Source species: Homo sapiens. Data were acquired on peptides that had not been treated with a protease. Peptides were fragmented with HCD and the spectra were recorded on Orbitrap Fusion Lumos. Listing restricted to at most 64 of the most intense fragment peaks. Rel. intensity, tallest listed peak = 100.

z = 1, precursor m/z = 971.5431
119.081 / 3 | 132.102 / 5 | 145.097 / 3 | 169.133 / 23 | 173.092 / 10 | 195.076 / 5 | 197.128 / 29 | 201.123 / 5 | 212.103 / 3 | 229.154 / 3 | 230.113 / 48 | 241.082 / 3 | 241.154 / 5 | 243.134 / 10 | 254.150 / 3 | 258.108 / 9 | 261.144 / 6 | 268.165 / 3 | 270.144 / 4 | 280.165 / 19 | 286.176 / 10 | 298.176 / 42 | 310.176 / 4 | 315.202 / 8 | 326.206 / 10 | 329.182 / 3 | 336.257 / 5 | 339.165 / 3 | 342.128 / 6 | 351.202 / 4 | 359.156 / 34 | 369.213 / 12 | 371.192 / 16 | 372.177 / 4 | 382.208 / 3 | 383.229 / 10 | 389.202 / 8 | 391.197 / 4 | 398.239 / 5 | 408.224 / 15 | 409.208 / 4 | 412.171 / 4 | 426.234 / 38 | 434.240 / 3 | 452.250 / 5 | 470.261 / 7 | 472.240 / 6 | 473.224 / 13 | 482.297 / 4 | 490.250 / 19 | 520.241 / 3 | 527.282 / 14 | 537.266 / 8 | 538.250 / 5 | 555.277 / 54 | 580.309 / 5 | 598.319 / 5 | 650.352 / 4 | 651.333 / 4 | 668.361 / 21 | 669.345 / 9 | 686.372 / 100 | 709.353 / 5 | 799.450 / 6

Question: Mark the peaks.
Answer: 132.10 y1 +L; 261.14 y2 +E; 389.20 y3 +Q; 490.25 y4 +T; 686.37 y6 +PV; 799.45 y7 +I; 173.09 b2 +TA; 286.18 b3 +I; 383.23 b4 +P; 482.30 b5 +V; 243.13 y2-H2O; 371.19 y3-H2O; 472.24 y4-H2O; 473.22 y4-NH3; 668.36 y6-H2O; 669.35 y6-NH3; 145.10 a2; 280.17 int PVT-H2O; 298.18 int PVT; 329.18 int VTQ; 359.16 int TQE; 426.23 int PVTQ; 555.28 int PVTQE

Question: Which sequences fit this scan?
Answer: TAIPVTQEL
Assignment confidence: confident, 99%
Could also be: nothing close

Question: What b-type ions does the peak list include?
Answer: b2, b3, b4 and b5.

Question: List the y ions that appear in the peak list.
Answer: y1, y2, y3, y4, y6 and y7.

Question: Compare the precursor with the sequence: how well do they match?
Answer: The m/z calculates to 971.5408, so the error is +2.4 ppm.

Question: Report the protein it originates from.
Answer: Inositol 1,4,5-trisphosphate-gated calcium channel ITPR2 (ITPR2, Q14571), residues 643 to 651.